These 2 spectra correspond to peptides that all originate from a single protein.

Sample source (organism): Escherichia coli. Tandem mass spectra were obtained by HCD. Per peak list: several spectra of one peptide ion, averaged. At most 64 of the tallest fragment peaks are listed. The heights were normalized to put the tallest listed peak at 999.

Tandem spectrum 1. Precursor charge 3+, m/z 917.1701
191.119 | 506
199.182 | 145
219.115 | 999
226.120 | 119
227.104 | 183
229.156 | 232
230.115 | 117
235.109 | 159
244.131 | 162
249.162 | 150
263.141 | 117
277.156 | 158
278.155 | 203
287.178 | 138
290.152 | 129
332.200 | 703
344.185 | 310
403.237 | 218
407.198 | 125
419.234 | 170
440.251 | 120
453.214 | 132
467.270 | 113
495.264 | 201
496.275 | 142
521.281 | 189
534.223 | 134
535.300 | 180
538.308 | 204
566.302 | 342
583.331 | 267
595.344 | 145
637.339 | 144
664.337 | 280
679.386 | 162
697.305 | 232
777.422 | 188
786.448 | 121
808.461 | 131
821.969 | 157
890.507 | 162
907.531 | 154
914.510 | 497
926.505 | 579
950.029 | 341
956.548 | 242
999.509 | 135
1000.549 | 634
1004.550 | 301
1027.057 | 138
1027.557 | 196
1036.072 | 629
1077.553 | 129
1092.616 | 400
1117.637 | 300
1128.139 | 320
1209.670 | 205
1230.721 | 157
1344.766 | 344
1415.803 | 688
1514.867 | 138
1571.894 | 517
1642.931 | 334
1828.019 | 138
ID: AFLYALATAGQAGVANLLNLIEKEMK
Match probability: 99%
Assigned peaks: 278.155 (y(2) +MK), 407.198 (y(3) +E), 535.300 (y(4) +K), 664.337 (y(5) +E), 777.422 (y(6) +I), 890.507 (y(7) +L), 1004.550 (y(8) +N), 1117.637 (y(9) +L), 1230.721 (y(10) +L), 1344.766 (y(11) +N), 1415.803 (y(12) +A), 1514.867 (y(13) +V), 1571.894 (y(14) +G), 786.448 (y(14)++), 1642.931 (y(15) +A), 821.969 (y(15)++), 1828.019 (y(17) +GQ), 914.510 (y(17)++), 950.029 (y(18)++ +A), 1000.549 (y(19)++ +T), 1036.072 (y(20)++ +A), 1092.616 (y(21)++ +L), 1128.139 (y(22)++ +A), 1209.670 (y(23)++ +Y), 219.115 (b(2) +AF), 332.200 (b(3) +L), 495.264 (b(4) +Y), 566.302 (b(5) +A), 679.386 (b(6) +L), 1027.057 (y(20)-H2O++), 1027.557 (y(20)-NH3++), 191.119 (a(2)), 467.270 (a(4)), 538.308 (a(5)), 226.120 (int. ATA-H2O), 230.115 (int. TAG), 235.109 (int. YA), 244.131 (int. ATA), 249.162 (int. LY-CO), 277.156 (int. LY), 419.234 (int. YALA)

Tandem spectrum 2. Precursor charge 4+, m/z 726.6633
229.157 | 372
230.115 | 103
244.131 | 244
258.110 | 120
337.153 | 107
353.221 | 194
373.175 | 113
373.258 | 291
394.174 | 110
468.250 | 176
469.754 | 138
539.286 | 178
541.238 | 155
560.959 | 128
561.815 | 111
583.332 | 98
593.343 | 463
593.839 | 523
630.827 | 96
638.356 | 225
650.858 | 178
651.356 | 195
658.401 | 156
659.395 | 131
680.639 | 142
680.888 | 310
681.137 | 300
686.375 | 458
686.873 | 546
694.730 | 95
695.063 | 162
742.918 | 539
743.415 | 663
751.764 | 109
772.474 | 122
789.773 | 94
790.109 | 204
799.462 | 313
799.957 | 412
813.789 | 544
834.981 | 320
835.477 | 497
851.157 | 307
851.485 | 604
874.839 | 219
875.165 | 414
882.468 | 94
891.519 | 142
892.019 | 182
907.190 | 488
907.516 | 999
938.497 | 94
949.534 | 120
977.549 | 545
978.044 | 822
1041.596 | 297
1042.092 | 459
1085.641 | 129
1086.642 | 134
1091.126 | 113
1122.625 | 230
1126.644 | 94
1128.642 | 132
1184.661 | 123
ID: ALPAIADAVKGDIAILADSGIRNGLDVVR
Match probability: 99%
Assigned peaks: 373.258 (y(3) +VVR), 658.401 (y(6) +GLD), 593.343 (y(11)++), 650.858 (y(12)++ +D), 686.375 (y(13)++ +A), 742.918 (y(14)++ +L), 799.462 (y(15)++ +I), 834.981 (y(16)++ +A), 891.519 (y(17)++ +I), 977.549 (y(19)++ +GD), 694.730 (y(20)+++ +K), 1091.126 (y(21)++ +V), 1126.644 (y(22)++ +A), 789.773 (y(23)+++ +D), 851.157 (y(25)+++ +IA), 874.839 (y(26)+++ +A), 907.190 (y(27)+++ +P), 680.639 (y(27)++++), 353.221 (b(4)), 1122.625 (b(12)), 561.815 (b(12)++), 851.485 (b(18)-NH3++), 258.110 (int. ADA), 373.175 (int. DSGI), 468.250 (int. PAIAD), 539.286 (int. PAIADA), 593.839 (y(11)++ isotope), 651.356 (y(12)++ isotope), 659.395 (y(6) isotope), 680.888 (y(27)++++ isotope), 681.137 (y(27)++++ 2nd isotope), 686.873 (y(13)++ isotope), 695.063 (y(20)+++ isotope), 743.415 (y(14)++ isotope), 790.109 (y(23)+++ isotope), 799.957 (y(15)++ isotope), 835.477 (y(16)++ isotope), 875.165 (y(26)+++ isotope), 892.019 (y(17)++ isotope), 907.516 (y(27)+++ isotope), 978.044 (y(19)++ isotope)

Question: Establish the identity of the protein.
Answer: L-lactate dehydrogenase (lldD, P33232).

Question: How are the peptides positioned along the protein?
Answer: ALPAIADAVKGDIAILADSGIRNGLDVVR (289-317), AFLYALATAGQAGVANLLNLIEKEMK (331-356).

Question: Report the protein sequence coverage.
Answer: They cover 14% of the protein, 55 of its 396 residues.